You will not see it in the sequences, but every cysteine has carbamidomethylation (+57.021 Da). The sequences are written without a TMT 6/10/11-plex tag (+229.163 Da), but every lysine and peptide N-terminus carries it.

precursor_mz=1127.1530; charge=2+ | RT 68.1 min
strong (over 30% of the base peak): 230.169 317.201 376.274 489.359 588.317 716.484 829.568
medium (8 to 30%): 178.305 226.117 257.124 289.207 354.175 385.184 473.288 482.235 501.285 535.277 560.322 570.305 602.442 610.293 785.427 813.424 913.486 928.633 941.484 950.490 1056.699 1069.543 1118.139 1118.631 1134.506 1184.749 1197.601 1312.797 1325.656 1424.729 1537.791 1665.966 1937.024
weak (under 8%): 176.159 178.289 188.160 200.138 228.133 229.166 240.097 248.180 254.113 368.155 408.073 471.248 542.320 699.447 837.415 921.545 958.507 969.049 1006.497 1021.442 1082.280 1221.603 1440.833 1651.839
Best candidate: SPSSPQQQQQVLNILK [99%]
PTMs: only the fixed ones | Molecular formula: C93[13C]8H171N25[15N]2O30 | Theoretical neutral mass: 2252.2894 Da | Error: +0.9 ppm | Share of listed intensity explained: 82% | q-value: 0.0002 | Order not shown by the fragments: P2-S3, P5-Q6
Peaks accounted for:
376.274,y1
489.359,y2
602.442,y3
716.484,y4
829.568,y5
928.633,y6
1056.699,y7
1184.749,y8
1665.966,y12
969.049,y15 2+
317.201,b1
501.285,b3
588.317,b4
813.424,b6
941.484,b7
1069.543,b8
1197.601,b9
1325.656,b10
1424.729,b11
1651.839,b13
570.305,b4-H2O
289.207,a1
473.288,a3
560.322,a4
785.427,a6
913.486,a7
1118.139,p-H2O 2+
1118.631,p-NH3 2+
200.138,internal-QV-CO
226.117,internal-PQ
228.133,internal-QV
257.124,internal-QQ
354.175,internal-PQQ
385.184,internal-QQQ
482.235,internal-PQQQ
610.293,internal-PQQQQ
230.169,whole tag

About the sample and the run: The study covers Homo sapiens and Mus musculus. Lysis, reduction/alkylation, SP3 trypsin digestion, TMT isobaric labelling, pooling, offline high pH reversed-phase fractionation; nanoLC C18 with DDA on Orbitrap Fusion Lumos, positive mode. The sample: method: TMT isobaric labelling, high pH reversed-phase fractionation, nanoLC-MS/MS DDA; fraction: fraction 3. Digestion of the proteins employed trypsin. Precursors were fragmented using HCD.